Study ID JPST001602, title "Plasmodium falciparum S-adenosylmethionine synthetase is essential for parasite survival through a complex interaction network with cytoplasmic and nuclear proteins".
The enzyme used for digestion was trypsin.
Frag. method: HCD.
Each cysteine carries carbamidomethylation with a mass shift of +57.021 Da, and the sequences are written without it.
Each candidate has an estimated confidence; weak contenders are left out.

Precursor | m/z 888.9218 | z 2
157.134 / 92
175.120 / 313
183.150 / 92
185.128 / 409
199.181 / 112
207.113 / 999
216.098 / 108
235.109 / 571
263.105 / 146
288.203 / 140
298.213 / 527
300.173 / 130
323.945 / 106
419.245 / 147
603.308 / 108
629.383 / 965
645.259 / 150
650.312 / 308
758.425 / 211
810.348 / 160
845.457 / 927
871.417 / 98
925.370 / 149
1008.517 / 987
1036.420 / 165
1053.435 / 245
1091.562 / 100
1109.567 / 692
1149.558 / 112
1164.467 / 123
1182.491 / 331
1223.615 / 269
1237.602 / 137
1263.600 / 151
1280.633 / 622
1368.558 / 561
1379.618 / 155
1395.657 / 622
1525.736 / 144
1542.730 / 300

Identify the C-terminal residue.
It is arginine (R).

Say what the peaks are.
y1 (175.12) | y2 (288.20) | y3 (419.25) | y5 (629.38) | y6 (758.43) | y7 (845.46) | y8 (1008.52) | y9 (1109.57) | y10 (1223.62) | y11 (1280.63) | y12 (1395.66) | y13 (1542.73) | b2 (235.11) | y9-H2O (1091.56) | y10-H2O 2+ (603.31) | y11-NH3 (1263.60) | a2 (207.11) | int(NT) (216.10) | int(FD) (263.11)

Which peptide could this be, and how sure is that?
#1 AYFDGNTYSEPIMLR (prob. 99%)

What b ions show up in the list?
b2.